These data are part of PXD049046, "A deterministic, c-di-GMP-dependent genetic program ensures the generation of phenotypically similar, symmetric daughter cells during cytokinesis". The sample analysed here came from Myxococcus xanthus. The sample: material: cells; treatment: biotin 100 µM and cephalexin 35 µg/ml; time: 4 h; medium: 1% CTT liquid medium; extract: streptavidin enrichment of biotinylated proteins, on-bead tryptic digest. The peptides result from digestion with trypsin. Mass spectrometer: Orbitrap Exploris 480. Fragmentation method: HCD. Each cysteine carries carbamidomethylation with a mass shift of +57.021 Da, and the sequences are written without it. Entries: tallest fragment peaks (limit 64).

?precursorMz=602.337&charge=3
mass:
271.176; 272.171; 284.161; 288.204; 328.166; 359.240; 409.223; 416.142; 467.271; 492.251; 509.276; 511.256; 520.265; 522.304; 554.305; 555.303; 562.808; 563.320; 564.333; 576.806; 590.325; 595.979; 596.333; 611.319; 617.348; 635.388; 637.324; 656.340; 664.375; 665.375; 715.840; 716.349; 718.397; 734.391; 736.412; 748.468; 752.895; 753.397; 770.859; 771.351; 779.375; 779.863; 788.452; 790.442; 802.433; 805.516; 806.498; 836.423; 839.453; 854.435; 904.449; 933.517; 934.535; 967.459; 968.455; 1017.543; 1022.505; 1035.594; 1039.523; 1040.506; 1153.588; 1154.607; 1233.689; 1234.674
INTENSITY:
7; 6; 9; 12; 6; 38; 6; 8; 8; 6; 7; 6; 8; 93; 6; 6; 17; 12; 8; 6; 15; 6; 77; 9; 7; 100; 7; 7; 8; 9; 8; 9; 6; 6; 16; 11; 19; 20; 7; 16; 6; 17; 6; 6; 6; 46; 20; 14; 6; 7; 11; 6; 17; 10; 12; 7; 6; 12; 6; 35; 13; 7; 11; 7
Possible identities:
  QPFAKPTTEGILYAIR (prob. 99%)
Elemental formula: C84H133N21O23
Calculated monoisotopic mass: 1803.9883 Da
Intensity explained: 55%
Cleavages seen: 9 of 15
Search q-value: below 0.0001
Annotation: 635.39 is y5+, 522.30 is y4+, 596.33 is precursor-H2O+++, 359.24 is y3+, 1040.51 is b10-NH3+, 753.40 is b7-NH3+, 934.54 is y8+, 1153.59 is b11-NH3+, 288.20 is y2+, 1035.59 is y9+, 748.47 is y6+, 1233.69 is y11+, 520.27 is b10-H2O++, 617.35 is y11++, 854.44 is b8-NH3+, 271.18 is y2-NH3+, 555.30 is b5-NH3+, 492.25 is b9-NH3++, 788.45 is y7-NH3+, 554.31 is b5-H2O+, 790.44 is y14++, 1039.52 is b10-H2O+, 576.81 is b11-H2O++